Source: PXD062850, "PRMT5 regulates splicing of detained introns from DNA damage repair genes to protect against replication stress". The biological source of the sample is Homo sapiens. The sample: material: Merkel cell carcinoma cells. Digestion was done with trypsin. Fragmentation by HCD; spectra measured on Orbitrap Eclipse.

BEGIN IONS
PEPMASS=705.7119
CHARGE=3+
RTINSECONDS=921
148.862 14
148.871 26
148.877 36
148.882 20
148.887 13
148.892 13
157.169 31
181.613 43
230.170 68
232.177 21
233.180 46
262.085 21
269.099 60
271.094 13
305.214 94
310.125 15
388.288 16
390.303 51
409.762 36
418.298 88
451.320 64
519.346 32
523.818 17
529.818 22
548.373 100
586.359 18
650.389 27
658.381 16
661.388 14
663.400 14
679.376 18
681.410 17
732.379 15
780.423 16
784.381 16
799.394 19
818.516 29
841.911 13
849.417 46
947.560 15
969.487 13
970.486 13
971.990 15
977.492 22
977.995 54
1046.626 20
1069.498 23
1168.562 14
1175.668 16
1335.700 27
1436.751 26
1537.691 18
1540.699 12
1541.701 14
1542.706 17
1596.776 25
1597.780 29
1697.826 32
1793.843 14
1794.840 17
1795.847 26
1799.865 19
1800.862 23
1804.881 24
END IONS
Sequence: [+304.2071]-ITC[+57.0215]TC[+57.0215]EVENRPK[+304.2071] - 99%
Mods: a TMTpro tag on the N-terminus, carbamidomethylation on C3, carbamidomethylation on C5 and a TMTpro tag on K12
Formula: C76[13C]14H153N21[15N]4O28S2
Calculated monoisotopic mass: 2114.1109 Da
Share of listed intensity explained: 48%
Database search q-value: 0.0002
Protein's organism: Homo sapiens
Order taken from the database: N9-R10
Assignments: 262.085 = int. TC[+57.0215] | 305.214 = intact tag | 390.303 = a(1) | 409.762 = y(4)++ | 418.298 = b(1) | 451.320 = y(1) | 519.346 = b(2) | 523.818 = y(6)++ | 548.373 = y(2) | 679.376 = b(3) | 780.423 = b(4) | 784.381 = b(10)++ | 818.516 = y(4) | 849.417 = y(11)++ | 947.560 = y(5) | 1046.626 = y(6) | 1069.498 = b(6) | 1168.562 = b(7) | 1175.668 = y(7) | 1335.700 = y(8) | 1436.751 = y(9) | 1596.776 = y(10) | 1597.780 = y(10) M+1 | 1697.826 = y(11)